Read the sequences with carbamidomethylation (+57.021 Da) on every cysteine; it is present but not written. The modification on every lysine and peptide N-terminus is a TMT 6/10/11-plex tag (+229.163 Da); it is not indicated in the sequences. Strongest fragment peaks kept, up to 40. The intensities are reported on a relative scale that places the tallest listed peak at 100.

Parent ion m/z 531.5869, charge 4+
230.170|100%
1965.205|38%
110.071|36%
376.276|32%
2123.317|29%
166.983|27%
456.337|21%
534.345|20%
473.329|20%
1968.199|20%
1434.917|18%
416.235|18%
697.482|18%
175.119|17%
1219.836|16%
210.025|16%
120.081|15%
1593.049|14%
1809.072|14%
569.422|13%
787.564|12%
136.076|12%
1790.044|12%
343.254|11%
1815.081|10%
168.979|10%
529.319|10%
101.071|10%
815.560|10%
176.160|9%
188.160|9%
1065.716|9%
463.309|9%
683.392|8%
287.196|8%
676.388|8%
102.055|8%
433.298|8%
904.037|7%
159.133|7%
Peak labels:
* 230.170 = intact tag
* 376.276 = y1+
* 2123.317 = precursor+
* 416.235 = b2+
* 1219.836 = y4+
* 120.081 = immonium F
* 529.319 = b3+
* 287.196 = b1+
* 676.388 = b4+
* 102.055 = immonium E
Candidates, best first:
1. GEIFLDEKKK: 99%
PTMs: only the fixed ones
Formula: C87[13C]16H171N17[15N]4O25
Monoisotopic mass: 2122.3173 Da
Precursor error: +0.6 ppm
Share of listed intensity explained: 35%
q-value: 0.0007
Protein: Peroxiredoxin-like 2A (PRXL2A, Q9BRX8)
Residues: 130-139
Species: Homo sapiens
Measured neutral mass: 2122.318 Da

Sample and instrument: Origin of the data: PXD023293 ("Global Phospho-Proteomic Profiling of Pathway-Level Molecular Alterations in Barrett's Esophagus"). The sample originates from Homo sapiens. Proteins were digested with trypsin. Instrument | Q Exactive HF-X. Fragments with a clear isotope pattern were recalculated as singly charged ions.